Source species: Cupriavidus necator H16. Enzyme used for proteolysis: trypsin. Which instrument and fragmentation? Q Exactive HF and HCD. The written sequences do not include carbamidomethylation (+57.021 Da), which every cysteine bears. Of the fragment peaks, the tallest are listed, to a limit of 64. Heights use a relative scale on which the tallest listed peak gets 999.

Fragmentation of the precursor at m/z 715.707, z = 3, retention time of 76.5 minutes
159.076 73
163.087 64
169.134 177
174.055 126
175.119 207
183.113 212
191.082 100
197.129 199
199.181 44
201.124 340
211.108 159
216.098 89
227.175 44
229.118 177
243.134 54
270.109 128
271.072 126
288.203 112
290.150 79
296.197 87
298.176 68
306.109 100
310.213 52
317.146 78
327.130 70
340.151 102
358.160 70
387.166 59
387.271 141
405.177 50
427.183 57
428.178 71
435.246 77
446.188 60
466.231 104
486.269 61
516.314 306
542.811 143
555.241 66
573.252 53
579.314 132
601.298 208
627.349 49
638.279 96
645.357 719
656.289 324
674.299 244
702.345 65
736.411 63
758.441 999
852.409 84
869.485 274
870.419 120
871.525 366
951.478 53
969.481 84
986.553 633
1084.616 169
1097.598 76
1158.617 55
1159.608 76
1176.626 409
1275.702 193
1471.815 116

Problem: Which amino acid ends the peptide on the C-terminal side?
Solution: R, arginine.

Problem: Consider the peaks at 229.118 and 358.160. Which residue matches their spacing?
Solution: Observed difference: 129.042. Matching residue: glutamate (E). Residue mass: 129.043.

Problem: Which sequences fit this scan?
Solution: EVESQTPVVW(+3.99)DILEEVIR, probable

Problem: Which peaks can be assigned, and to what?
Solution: 169.134 is int(PV-CO), 175.119 is y1, 197.129 is int(PV), 199.181 is int(IL-CO), 201.124 is a2, 211.108 is b2-H2O, 216.098 is int(SQ), 227.175 is int(IL), 229.118 is b2, 243.134 is int(LE), 288.203 is y2, 290.150 is int(VW(+3.99)), 296.197 is int(PVV), 298.176 is int(TPV), 306.109 is int(W(+3.99)D), 317.146 is int(SQT), 340.151 is b3-H2O, 358.160 is b3, 387.271 is y3, 405.177 is int(VW(+3.99)D), 427.183 is b4-H2O, 446.188 is int(ESQT), 486.269 is int(PVVW(+3.99)), 516.314 is y4, 555.241 is b5-H2O, 573.252 is b5, 601.298 is int(PVVW(+3.99)D), 627.349 is y5-H2O, 645.357 is y5, 656.289 is b6-H2O, 674.299 is b6, 736.411 is y12^2, 758.441 is y6, 852.409 is b8-H2O, 870.419 is b8, 871.525 is y7, 951.478 is b9-H2O, 969.481 is b9, 986.553 is y8, 1158.617 is y9-H2O, 1159.608 is y9-NH3, 1176.626 is y9, 1275.702 is y10, 1471.815 is y12